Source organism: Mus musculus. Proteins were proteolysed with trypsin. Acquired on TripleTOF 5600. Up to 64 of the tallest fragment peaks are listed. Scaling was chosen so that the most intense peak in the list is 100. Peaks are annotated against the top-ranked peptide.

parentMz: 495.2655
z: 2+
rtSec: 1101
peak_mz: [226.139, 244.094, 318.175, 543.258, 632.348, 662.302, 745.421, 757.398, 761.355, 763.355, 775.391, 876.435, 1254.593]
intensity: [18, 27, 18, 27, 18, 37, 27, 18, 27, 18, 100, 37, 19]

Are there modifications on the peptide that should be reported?
No modification to report.

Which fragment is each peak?
ion	m/z
y7	775.391
y6	662.302
y8	876.435
internal QD	244.094
y5-H2O	543.258
y3	318.175
y7-H2O	757.398

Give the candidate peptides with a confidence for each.
LTITQDGNK (99%)

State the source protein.
Fatty acid-binding protein, intestinal (Fabp2, P55050), residues 39 to 47.

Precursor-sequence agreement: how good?
We calculate m/z 495.2667, so the error is -2.5 ppm.